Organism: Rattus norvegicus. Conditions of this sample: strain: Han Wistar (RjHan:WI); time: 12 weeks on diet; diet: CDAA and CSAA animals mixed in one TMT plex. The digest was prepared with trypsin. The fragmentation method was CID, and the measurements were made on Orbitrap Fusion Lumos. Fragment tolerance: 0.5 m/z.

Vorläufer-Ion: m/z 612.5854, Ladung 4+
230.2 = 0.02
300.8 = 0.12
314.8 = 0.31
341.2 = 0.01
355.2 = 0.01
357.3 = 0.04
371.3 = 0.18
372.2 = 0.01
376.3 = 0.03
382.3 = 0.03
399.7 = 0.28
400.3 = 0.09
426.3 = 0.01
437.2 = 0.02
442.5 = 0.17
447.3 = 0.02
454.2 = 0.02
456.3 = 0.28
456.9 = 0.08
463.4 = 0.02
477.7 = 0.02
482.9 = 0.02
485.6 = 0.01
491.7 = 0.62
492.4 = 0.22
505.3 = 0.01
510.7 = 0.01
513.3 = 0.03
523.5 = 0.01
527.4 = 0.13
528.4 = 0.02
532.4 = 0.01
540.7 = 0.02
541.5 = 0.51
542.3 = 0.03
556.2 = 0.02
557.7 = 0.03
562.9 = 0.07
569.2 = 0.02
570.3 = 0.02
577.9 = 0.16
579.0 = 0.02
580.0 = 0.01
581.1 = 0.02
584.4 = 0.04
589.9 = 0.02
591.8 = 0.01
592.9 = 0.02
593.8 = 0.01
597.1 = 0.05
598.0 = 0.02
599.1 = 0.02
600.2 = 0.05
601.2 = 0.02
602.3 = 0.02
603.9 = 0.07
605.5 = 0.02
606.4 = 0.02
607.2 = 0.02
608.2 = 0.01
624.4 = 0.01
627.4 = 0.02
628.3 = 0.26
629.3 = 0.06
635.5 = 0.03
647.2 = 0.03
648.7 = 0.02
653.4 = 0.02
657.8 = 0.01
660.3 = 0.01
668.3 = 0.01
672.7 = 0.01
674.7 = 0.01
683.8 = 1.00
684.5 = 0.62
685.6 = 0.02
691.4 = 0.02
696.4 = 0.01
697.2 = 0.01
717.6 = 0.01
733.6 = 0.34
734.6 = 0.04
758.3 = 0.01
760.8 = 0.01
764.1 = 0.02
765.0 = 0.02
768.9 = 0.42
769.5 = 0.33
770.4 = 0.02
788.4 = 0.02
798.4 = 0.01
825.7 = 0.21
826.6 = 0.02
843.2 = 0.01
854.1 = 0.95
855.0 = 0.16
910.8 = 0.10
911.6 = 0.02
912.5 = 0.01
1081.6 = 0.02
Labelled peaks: 314.8 -> b4²⁺, 371.3 -> b5²⁺, 382.3 -> y4²⁺, 399.7 -> b6²⁺, 456.3 -> b7²⁺ or y9³⁺, 491.7 -> b8²⁺, 541.5 -> b9²⁺, 577.9 -> y7²⁺, 589.9 -> b10²⁺, 628.3 -> b4, 629.3 -> b4+i, 635.5 -> y8²⁺, 683.8 -> y9²⁺, 733.6 -> y10²⁺, 768.9 -> y11²⁺, 825.7 -> y12²⁺, 854.1 -> y13²⁺, 910.8 -> y14²⁺
Top candidate: [+229.1629]-GFGHIGIAVPDVYEAC[+57.0215]K[+229.1629]R
ID confidence: 0.99
Molecular formula: C105[13C]8H177N27[15N]2O29S
Calculated monoisotopic mass: 2446.3197 Da
Matched intensity: 63%
Backbone bonds with an ion: 9 of 17
Protein: Lactoylglutathione lyase (Glo1, Q6P7Q4)
Observed mass: 2446.312 Da
Order taken from the database: G1-H4, V12-E14, A15-R18